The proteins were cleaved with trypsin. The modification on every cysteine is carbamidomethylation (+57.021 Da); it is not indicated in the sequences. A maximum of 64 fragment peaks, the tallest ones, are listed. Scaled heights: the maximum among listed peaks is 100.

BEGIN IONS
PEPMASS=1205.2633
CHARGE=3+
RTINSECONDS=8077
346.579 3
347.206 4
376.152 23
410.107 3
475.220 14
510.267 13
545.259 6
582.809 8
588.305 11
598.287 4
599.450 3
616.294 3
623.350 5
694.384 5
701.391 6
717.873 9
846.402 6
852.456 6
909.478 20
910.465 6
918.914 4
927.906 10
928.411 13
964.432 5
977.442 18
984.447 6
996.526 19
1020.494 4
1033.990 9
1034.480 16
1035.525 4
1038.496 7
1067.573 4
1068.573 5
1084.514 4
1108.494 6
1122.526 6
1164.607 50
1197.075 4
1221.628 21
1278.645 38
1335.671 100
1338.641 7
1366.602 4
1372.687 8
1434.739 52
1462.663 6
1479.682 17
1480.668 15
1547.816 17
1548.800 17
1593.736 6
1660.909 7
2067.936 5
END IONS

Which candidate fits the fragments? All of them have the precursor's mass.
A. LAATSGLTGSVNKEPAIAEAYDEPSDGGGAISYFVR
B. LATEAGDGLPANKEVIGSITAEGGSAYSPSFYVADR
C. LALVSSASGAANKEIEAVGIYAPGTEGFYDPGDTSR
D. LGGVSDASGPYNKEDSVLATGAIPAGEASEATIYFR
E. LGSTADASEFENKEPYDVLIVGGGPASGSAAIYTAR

E, which is LGSTADASEFENKEPYDVLIVGGGPASGSAAIYTAR. b and y ions matched to peaks: 0 for A, 0 for B, 0 for C, 0 for D and 24 for E.

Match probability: 99%
Assigned peaks:
* 347.206 = y3+
* 376.152 = PYD internal
* 475.220 = PYDV internal
* 510.267 = y4+
* 545.259 = b6+
* 582.809 = y12++
* 588.305 = a7+
* 598.287 = b7-H2O+
* 616.294 = b7+
* 623.350 = y5+
* 694.384 = y6+
* 701.391 = PYDVLI internal
* 717.873 = y16++
* 852.456 = y8+
* 909.478 = y9+
* 918.914 = b17-H2O++
* 927.906 = b17++
* 928.411 = b17++ M+1
* 977.442 = b18++
* 996.526 = y10+
* 1033.990 = b19++
* 1108.494 = b11+
* 1164.607 = y12+
* 1197.075 = b23++
* 1221.628 = y13+
* 1278.645 = y14+
* 1335.671 = y15+
* 1434.739 = y16+
* 1479.682 = b14+
* 1547.816 = y17+
* 1660.909 = y18+